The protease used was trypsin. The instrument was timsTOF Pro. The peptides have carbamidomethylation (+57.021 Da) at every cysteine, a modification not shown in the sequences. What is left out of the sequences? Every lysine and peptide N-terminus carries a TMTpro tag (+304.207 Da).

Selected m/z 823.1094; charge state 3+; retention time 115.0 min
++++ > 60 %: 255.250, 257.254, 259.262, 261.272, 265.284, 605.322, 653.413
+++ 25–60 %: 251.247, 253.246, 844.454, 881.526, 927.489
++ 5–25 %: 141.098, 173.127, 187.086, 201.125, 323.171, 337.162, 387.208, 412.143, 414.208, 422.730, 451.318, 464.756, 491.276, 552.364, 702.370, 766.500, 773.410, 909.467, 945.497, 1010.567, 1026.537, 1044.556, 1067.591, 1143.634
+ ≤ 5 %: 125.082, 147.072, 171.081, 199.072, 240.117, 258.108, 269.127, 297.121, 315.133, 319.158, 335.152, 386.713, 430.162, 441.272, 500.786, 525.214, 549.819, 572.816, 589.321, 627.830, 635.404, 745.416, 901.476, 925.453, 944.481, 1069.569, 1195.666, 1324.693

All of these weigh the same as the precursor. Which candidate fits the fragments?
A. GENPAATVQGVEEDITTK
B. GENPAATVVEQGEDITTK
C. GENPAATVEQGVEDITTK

GENPAATVVEQGEDITTK, listed as B.

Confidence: firm, 99%
Peak labels:
y(5)++	441.272
y(1)	451.318
b(2)	491.276
y(2)	552.364
y(8)-H2O++	589.321
b(3)	605.322
y(3)-H2O	635.404
y(3)	653.413
b(4)	702.370
a(5)	745.416
y(4)	766.500
b(5)	773.410
b(6)	844.454
y(5)	881.526
b(7)-H2O	927.489
b(7)	945.497
y(6)	1010.567
b(8)-H2O	1026.537
b(8)	1044.556
y(7)	1067.591
b(9)	1143.634
y(8)	1195.666
y(9)	1324.693